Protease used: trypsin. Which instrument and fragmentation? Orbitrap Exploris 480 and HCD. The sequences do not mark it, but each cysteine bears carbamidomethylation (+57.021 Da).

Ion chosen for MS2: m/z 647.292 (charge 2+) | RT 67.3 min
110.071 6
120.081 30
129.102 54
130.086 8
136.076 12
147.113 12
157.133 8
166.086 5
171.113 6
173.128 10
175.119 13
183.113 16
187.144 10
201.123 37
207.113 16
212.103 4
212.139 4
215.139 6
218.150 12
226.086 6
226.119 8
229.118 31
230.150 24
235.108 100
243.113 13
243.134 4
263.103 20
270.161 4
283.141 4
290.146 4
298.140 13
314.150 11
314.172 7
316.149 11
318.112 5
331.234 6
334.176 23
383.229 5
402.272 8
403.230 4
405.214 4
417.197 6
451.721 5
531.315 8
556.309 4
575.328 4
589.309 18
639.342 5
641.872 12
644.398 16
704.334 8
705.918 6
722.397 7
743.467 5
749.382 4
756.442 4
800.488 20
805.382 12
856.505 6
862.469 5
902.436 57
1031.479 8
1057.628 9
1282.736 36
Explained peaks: y1 +R at 175.119; y2 +D at 290.146; y3 +L at 403.230; y4 +W at 589.309; y5 +D at 704.334; y6 +T at 805.382; y7 +P at 902.436; y7 2+ at 451.721; y8 +E at 1031.479; b2 +DF at 263.103; a2 at 235.108; imm F at 120.081
Proposed peptide: DFEPTDWLDR
Probability: 99%
PTMs: none; Theoretical neutral mass: 1292.5673 Da; Observed mass: 1292.569 Da
Probably co-isolated: LDSLTKPQGSLGVLEALAK, 3+, precursor 647.37. Ions: y1 at 147.113; y2 at 218.150; b2 at 229.118; b3 at 316.149; y3 at 331.234; y4 at 402.272; y5 at 531.315; y6 at 644.398; y7 at 743.467; y8 at 800.488; y11 at 1057.628; y13 at 1282.736